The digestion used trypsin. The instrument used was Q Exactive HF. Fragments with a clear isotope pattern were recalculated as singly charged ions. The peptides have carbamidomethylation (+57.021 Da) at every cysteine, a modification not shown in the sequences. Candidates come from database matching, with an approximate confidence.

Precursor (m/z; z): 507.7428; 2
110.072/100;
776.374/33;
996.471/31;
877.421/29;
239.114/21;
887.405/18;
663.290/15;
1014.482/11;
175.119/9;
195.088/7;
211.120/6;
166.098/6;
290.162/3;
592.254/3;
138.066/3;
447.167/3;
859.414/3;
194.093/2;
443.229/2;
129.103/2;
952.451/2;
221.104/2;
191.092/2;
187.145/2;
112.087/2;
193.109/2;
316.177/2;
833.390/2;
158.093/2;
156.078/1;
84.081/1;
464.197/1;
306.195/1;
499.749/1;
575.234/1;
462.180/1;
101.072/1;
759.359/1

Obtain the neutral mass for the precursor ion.
That works out to 1013.471 Da: (m/z − 1.00728) × 2.

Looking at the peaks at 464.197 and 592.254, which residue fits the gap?
That is a gap of 128.057, so it matches glutamine (Q) (residue mass 128.059).

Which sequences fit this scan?
#1 HTLAQCER, 99%

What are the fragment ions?
Imm-Q (101.072) | Imm-H (110.072) | Imm-R-NH3 (112.087) | y1-NH3 (158.093) | y1 (175.119) | a2 (211.120) | b2-H2O (221.104) | b2 (239.114) | y3-NH3 (447.167) | y3 (464.197) | y4 (592.254) | y5 (663.290) | y6 (776.374) | y7-H2O (859.414) | y7 (877.421) | p (1014.482)

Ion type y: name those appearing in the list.
y1, y3, y4, y5, y6 and y7.

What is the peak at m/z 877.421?
The ion y7 accounts for m/z 877.421: the last 7 residues (TLAQCER), charge 1+.

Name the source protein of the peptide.
Phosphoenolpyruvate-protein phosphotransferase (ptsI, A0ABY3ZB37), residues 524 to 531.

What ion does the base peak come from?
The annotation at m/z 110.072 is Imm-H, which stands for the immonium ion of histidine.